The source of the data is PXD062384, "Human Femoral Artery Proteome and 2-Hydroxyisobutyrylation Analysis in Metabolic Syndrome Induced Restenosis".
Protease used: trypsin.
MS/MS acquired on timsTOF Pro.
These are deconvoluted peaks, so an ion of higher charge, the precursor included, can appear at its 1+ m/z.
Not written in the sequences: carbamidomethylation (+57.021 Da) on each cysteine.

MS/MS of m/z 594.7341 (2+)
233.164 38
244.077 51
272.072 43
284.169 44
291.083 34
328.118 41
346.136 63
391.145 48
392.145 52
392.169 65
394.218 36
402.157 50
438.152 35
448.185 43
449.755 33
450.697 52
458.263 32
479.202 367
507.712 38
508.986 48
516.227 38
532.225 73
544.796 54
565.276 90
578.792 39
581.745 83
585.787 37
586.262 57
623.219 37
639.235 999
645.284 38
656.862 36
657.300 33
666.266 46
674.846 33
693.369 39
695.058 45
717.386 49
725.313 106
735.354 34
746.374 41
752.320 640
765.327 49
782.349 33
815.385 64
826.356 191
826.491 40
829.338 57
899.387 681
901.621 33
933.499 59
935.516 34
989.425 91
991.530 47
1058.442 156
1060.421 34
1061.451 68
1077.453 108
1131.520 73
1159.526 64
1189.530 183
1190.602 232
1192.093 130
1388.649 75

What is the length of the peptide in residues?
Its length is 9 residues.

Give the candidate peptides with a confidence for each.
ECFLCSGCR, probability 0.99

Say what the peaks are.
[(392.169, "y3"), (479.202, "y4"), (639.235, "y5"), (752.320, "y6"), (899.387, "y7"), (272.072, "b2-H2O"), (532.225, "b4-H2O")]

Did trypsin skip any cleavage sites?
It has none.